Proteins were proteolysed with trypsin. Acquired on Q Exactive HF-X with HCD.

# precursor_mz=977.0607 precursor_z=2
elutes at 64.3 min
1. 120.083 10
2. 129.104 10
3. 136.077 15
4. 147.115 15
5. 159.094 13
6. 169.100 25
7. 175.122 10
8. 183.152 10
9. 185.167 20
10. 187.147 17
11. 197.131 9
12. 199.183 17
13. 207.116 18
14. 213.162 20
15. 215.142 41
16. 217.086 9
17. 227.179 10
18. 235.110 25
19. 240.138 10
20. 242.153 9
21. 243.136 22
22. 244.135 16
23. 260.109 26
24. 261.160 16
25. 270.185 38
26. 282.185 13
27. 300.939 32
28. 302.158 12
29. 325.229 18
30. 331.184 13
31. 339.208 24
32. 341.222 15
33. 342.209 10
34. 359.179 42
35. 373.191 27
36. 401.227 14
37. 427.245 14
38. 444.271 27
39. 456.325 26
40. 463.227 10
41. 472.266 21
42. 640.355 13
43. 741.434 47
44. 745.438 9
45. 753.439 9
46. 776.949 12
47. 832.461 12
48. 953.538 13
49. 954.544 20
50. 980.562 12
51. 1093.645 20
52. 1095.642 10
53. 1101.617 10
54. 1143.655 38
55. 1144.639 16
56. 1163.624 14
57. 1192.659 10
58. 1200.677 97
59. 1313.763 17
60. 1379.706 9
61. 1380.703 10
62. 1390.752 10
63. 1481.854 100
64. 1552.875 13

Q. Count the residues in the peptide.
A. Residues: 19.

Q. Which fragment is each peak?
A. 147.12 = y(1), 745.44 = y(6), 832.46 = y(7), 1143.66 = y(10), 1200.68 = y(11), 1313.76 = y(12), 1481.85 = y(14), 741.43 = y(14) 2+, 1552.88 = y(15), 776.95 = y(15) 2+, 213.16 = b(2), 270.19 = b(3), 401.23 = b(4), 472.27 = b(5), 640.36 = b(7), 753.44 = b(8), 129.10 = y(1)-H2O, 185.17 = a(2), 444.27 = a(5), 169.10 = internal-AP, 187.15 = internal-TL-CO, 197.13 = internal-TL-H2O, 199.18 = internal-IL-CO, 215.14 = internal-TL, 227.18 = internal-IL, 240.14 = internal-APA, 242.15 = internal-AIG, 243.14 = internal-LE, 260.11 = internal-GMA, 282.19 = internal-PAI, 302.16 = internal-IGM, 339.21 = internal-PAIG, 159.09 = immonium W

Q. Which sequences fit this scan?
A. VIGMAPAIGPTLSGWILEK [confident, 99%]

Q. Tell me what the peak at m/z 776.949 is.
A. At m/z 776.949 the ion is y(15) 2+, which denotes the last 15 residues (APAIGPTLSGWILEK), charge 2+.

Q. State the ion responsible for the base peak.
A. m/z 1481.854, ion y(14), the last 14 residues (PAIGPTLSGWILEK), charge 1+.

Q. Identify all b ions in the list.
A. b2, b3, b4, b5, b7 and b8.